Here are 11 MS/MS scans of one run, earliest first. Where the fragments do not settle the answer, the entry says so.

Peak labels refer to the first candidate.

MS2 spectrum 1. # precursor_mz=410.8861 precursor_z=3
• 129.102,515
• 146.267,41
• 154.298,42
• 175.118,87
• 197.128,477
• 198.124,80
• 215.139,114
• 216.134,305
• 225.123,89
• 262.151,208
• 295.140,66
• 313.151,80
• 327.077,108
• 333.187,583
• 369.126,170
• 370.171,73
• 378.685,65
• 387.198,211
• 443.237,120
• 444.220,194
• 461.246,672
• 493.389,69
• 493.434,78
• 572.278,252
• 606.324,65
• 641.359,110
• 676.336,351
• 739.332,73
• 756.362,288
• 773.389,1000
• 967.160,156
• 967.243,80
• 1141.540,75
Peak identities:
- y7, 773.389
- y4, 461.246
- y3, 333.187
- y6, 676.336
- SK internal, 216.134
- y7-NH3, 756.362
- y5-NH3, 572.278
- y7++, 387.198
- y2, 262.151
- y4-NH3, 444.220
- y4-H2O, 443.237
- a2, 215.139
- b2-H2O, 225.123
- y1, 175.118
- PSQ internal, 313.151
- SK-H2O internal, 198.124
- PSQ-H2O internal, 295.140
- y7-NH3++, 378.685
Rank 1: ELSKPSQQASR (prob. 99%)
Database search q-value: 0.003 | Protein's organism: Spironucleus salmonicida | Precursor neutral mass: 1229.636 Da | Order taken from the database: E1-K4, S6-Q7

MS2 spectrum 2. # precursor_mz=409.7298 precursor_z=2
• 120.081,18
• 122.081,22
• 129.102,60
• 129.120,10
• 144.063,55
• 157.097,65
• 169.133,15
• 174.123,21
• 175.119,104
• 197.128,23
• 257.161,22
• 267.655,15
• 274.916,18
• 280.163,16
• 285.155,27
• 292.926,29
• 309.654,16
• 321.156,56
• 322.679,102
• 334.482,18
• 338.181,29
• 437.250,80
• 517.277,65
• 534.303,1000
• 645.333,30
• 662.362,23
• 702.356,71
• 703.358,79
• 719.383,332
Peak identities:
- y4, 534.303
- y6, 719.383
- y1, 175.119
- y3, 437.250
- y6-NH3, 702.356
- y4-NH3, 517.277
- b2, 157.097
- a2, 129.102
- y2-NH3, 321.156
- y5-NH3, 645.333
- y2, 338.181
- b3, 285.155
- PV internal, 197.128
- y5, 662.362
- a3, 257.161
- PV-CO internal, 169.133
- y4++, 267.655
Rank 1: VGQPVYR (prob. 99%)
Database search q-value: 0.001 | Protein's organism: Spironucleus salmonicida | Precursor neutral mass: 817.445 Da | Order taken from the database: none

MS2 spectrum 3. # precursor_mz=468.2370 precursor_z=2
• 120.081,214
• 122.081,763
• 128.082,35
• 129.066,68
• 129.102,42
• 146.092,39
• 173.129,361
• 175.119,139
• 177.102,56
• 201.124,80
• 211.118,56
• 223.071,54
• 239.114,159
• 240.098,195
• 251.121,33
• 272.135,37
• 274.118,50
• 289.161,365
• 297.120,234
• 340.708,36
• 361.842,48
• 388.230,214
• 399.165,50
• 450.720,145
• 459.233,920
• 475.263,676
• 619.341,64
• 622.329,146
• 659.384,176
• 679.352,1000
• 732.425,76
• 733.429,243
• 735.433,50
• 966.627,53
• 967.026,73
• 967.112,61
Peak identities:
- y7, 679.352
- p-H2O++, 459.233
- y5, 475.263
- y3, 289.161
- b3-NH3, 297.120
- y4, 388.230
- F immonium, 120.081
- b2-NH3, 240.098
- b2-H2O, 239.114
- y6, 622.329
- y1, 175.119
- y3-NH3, 272.135
Rank 1: QQGFSVGGR (prob. 99%)
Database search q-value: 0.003 | Protein's organism: Spironucleus salmonicida | Precursor neutral mass: 934.459 Da | Order taken from the database: none

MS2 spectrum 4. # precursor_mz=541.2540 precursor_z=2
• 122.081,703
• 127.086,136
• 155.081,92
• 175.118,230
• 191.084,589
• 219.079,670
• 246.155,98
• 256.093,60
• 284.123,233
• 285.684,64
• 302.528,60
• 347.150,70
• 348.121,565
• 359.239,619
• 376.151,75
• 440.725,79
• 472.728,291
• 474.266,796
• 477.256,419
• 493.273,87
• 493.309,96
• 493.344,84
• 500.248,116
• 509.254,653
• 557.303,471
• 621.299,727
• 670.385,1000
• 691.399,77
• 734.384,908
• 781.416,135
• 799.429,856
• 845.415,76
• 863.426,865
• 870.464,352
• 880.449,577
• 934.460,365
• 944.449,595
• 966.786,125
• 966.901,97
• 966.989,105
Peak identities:
- y6-CH4SO, 670.385
- y6, 734.384
- y7, 863.426
- y7-CH4SO, 799.429
- y4, 474.266
- y5, 621.299
- b2, 219.079
- p-CH4SO++, 509.254
- y3, 359.239
- a2, 191.084
- b3, 348.121
- y5-CH4SO, 557.303
- y8, 934.460
- y8-CH4SO, 870.464
- b3-CH4SO, 284.123
- y1, 175.118
- y2, 246.155
- b2-CH4SO, 155.081
- y7-H2O, 845.415
- LM[Oxidation]D internal, 376.151
Rank 1: M[Oxidation]AELM[Oxidation]DLAR (prob. 99%)
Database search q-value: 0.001 | Protein's organism: Spironucleus salmonicida | Precursor neutral mass: 1080.493 Da | Order taken from the database: none

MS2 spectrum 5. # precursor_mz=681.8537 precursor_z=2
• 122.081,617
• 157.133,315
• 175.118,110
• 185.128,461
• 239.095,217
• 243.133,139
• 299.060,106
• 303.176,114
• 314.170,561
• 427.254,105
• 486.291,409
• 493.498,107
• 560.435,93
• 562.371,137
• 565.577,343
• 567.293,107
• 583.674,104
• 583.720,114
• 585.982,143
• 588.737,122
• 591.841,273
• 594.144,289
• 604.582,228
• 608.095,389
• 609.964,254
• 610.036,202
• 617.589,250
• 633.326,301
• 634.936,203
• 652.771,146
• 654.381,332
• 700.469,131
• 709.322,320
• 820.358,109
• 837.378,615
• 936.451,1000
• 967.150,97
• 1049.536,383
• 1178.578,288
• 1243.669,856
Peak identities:
- y7, 936.451
- y6, 837.378
- b3, 314.170
- b2, 185.128
- y8, 1049.536
- b6, 654.381
- y5, 709.322
- a2, 157.133
- y9, 1178.578
- LE internal, 243.133
- y2, 303.176
- y1, 175.118
- y6-NH3, 820.358
- b4, 427.254
Rank 1: ALEIVQNYEQR (prob. 99%)
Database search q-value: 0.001 | Protein's organism: Spironucleus salmonicida | Precursor neutral mass: 1361.693 Da | Order taken from the database: A1-L2, N7-E9

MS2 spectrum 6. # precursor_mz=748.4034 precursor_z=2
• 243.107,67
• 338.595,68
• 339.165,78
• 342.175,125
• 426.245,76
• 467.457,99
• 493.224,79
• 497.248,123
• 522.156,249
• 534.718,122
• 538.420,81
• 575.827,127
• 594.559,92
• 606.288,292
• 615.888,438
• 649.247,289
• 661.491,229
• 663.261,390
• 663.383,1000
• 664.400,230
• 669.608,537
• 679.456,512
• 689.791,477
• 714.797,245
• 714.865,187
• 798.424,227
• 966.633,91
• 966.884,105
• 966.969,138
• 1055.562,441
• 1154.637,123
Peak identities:
- y11, 1055.562
- y8, 798.424
- b3, 342.175
- y12, 1154.637
- y4, 426.245
Rank 1: VNQVGTVMGAIHAAK (prob. 90%)
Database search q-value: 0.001 | Protein's organism: Spironucleus salmonicida | Precursor neutral mass: 1494.792 Da | Order taken from the database: V1-Q3, G5-V7, M8-I11, H12-K15

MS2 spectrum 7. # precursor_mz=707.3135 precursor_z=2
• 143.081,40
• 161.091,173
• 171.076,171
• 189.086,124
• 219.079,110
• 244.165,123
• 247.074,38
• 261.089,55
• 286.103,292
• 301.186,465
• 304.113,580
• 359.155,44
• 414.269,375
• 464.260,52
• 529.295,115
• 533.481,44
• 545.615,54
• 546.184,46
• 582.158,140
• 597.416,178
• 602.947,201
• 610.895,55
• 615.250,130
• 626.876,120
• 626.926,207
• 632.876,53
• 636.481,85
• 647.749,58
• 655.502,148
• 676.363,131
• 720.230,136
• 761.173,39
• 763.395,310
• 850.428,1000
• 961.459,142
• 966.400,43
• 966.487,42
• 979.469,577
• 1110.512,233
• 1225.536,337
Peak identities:
- y8, 850.428
- b3, 304.113
- y9, 979.469
- y3, 301.186
- y4, 414.269
- y11, 1225.536
- y7, 763.395
- b3-H2O, 286.103
- y10, 1110.512
- a2, 161.091
- b2-H2O, 171.076
- y9-H2O, 961.459
- y6, 676.363
- b2, 189.086
- y2, 244.165
- y5, 529.295
- DM-CO internal, 219.079
- ME internal, 261.089
- b5-H2O, 546.184
- DM internal, 247.074
Rank 1: TSDMESSFDIGPK (prob. 99%)
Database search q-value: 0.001 | Protein's organism: Spironucleus salmonicida | Precursor neutral mass: 1412.612 Da | Order taken from the database: T1-S2, P12-K13

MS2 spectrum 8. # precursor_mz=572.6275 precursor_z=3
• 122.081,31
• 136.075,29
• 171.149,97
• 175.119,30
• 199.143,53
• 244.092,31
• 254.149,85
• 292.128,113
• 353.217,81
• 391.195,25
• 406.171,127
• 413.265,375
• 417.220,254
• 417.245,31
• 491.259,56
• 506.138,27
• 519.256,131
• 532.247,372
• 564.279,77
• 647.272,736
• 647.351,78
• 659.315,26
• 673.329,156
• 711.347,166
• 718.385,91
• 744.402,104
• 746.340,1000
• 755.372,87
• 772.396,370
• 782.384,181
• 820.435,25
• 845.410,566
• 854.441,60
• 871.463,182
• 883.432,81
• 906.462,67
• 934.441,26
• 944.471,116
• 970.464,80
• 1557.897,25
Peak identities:
- y6, 746.340
- y5, 647.272
- y7, 845.410
- y4, 532.247
- b7, 772.396
- y3, 417.220
- b8, 871.463
- b6, 673.329
- b4, 519.256
- b3, 406.171
- y8, 944.471
- b2, 292.128
- a7, 744.402
- VV-CO internal, 171.149
- b7-NH3, 755.372
- PGV internal, 254.149
- PGVV internal, 353.217
- b8-NH3, 854.441
- a4, 491.259
- VV internal, 199.143
- y1, 175.119
- Y immonium, 136.075
Rank 1: YQNLPGVVVVDDNQR (prob. 99%)
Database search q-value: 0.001 | Protein's organism: Spironucleus salmonicida | Precursor neutral mass: 1714.861 Da | Order taken from the database: Y1-Q2, P5-G6, N13-Q14

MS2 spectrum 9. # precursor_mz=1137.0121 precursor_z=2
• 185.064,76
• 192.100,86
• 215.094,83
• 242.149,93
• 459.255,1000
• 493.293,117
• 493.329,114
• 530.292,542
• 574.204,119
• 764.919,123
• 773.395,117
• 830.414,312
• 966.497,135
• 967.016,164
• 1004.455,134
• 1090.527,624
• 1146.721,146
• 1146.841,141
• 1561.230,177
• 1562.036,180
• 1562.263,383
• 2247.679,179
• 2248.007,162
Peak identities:
- y4, 459.255
- y10, 1090.527
- y5, 530.292
- y8, 830.414
- y7, 773.395
- b3, 242.149
Rank 1: LAGFTTSDM[Oxidation]QDPYGGWAPNTK (prob. 90%)
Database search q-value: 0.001 | Protein's organism: Spironucleus salmonicida | Precursor neutral mass: 2272.010 Da | Order taken from the database: L1-G3, F4-D11, P12-Y13, G15-W16, P18-K21

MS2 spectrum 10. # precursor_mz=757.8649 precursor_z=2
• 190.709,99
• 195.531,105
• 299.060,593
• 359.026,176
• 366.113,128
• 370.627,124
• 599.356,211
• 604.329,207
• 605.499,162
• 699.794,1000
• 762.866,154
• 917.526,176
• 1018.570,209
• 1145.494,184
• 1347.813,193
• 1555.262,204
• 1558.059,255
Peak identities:
- y9, 1018.570
- y5, 604.329
- y8, 917.526
- b3, 366.113
Rank 1: M[Oxidation]AM[Oxidation]MTSIITDLQK (prob. 75%) / MAM[Oxidation]M[Oxidation]TSIITDLQK (prob. 10%) / M[Oxidation]AMM[Oxidation]TSIITDLQK (prob. 5%)
The fragments leave the site open.
Protein's organism: Spironucleus salmonicida | Precursor neutral mass: 1513.715 Da

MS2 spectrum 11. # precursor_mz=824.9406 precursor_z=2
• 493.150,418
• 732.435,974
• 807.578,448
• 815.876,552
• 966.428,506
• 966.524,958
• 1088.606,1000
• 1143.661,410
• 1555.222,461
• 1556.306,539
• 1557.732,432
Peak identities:
- y9, 1088.606
- y6, 732.435
Rank 1: VSQM[Oxidation]VIQDPTLFVR (prob. 60%)
Precursor neutral mass: 1647.867 Da

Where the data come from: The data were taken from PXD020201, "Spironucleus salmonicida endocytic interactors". Taxonomy: Spironucleus salmonicida. Native anti-HA co-immunoprecipitation from wild-type and HA-CHC transgenic S. salmonicida trophozoites without cross-linking; SDS-PAGE, Instant blue staining, in-gel trypsin digestion; label-free LC-MS/MS on Orbitrap Fusion Lumos; Scaffold spectral-count filtering. Sample conditions: extract: native anti-HA co-immunoprecipitation eluate. The protease used was trypsin. The peptides were measured on Orbitrap Fusion Lumos.